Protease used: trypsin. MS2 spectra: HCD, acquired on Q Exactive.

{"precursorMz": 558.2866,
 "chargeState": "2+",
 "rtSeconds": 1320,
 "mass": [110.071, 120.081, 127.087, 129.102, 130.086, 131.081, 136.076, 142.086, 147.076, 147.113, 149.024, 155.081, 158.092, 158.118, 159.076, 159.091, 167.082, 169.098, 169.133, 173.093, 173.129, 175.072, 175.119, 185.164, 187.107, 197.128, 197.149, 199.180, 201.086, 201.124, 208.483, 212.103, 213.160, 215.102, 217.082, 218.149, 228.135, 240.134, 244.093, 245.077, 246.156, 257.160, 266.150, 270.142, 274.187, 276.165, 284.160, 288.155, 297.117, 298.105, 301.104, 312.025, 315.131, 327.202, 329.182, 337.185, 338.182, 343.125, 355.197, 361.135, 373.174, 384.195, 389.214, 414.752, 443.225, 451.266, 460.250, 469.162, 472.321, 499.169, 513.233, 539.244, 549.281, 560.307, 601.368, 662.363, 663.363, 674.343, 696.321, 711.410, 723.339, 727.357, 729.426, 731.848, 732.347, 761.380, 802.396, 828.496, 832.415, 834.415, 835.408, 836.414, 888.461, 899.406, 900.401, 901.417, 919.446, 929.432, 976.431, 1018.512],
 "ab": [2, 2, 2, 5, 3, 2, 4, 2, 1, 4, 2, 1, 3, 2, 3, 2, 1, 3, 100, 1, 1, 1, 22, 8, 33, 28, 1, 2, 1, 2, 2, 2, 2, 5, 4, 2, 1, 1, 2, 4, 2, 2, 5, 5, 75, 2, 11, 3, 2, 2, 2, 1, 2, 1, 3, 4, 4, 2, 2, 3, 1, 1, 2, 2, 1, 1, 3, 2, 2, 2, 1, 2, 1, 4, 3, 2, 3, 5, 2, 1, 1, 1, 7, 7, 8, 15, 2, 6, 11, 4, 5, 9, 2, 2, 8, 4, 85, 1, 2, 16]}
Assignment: PVSASDVADVR (0.99)
Modifications: none
Elemental formula: C46H78N14O18
Calculated mass: 1114.5619 Da
Bond coverage: 9 of 10
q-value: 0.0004
Order not shown by the fragments: D6-V7
Explained peaks:
175.119  y1 +R
274.187  y2 +V
389.214  y3 +D
460.250  y4 +A
674.343  y6 +DV
761.380  y7 +S
832.415  y8 +A
919.446  y9 +S
1018.512  y10 +V
197.128  b2 +PV
284.160  b3 +S
355.197  b4 +A
727.357  b8
158.092  y1-NH3
257.160  y2-NH3
443.225  y4-NH3
266.150  b3-H2O
337.185  b4-H2O
539.244  b6-H2O
169.133  a2
327.202  a4
549.281  parent-H2O++
131.081  internal SA-CO
159.076  internal SA
169.098  internal VS-H2O
187.107  internal VS
215.102  internal DV
361.135  internal SASD
373.174  internal ASDV